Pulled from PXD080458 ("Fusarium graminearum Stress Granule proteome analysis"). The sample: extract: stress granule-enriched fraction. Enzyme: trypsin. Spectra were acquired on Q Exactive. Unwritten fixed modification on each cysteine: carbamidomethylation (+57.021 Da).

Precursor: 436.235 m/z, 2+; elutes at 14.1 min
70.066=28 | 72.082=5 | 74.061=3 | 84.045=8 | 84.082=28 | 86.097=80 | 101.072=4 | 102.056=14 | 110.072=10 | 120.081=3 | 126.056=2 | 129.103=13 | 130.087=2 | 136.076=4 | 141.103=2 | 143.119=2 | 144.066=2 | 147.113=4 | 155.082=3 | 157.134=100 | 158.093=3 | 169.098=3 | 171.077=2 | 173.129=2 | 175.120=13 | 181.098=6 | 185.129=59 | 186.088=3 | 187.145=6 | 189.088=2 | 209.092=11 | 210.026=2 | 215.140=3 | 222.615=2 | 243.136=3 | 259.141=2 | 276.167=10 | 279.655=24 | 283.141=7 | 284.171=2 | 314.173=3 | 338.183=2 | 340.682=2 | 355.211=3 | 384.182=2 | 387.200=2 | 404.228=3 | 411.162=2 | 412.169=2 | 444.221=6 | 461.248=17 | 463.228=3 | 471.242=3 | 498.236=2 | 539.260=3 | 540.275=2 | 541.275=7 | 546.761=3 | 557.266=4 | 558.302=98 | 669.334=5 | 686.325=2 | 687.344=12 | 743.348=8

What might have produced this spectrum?
ALEPGQTR
Estimated probability: 99%
Next best: -

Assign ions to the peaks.
70.066 immonium P, 74.061 immonium T, 84.045 immonium E-18, 86.097 immonium L/I, 101.072 immonium Q, 102.056 immonium E, 155.082 internal PG, 157.134 a2, 158.093 y1-17, 175.120 y1, 185.129 b2, 186.088 internal GQ, 215.140 internal LE-28, 222.615 y4-17^2+, 243.136 internal LE, 259.141 y2-17, 276.167 y2, 279.655 y5^2+, 283.141 internal PGQ, 314.173 b3, 387.200 y3-17, 404.228 y3, 444.221 y4-17, 461.248 y4, 541.275 y5-17, 558.302 y5, 669.334 y6-18, 687.344 y6

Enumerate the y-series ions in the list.
y1, y2, y3, y4, y5 and y6.

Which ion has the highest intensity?
The peak at m/z 157.134 is assigned to a2, which represents the first 2 residues (AL), charge 1+, minus CO.

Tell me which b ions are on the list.
b2 and b3.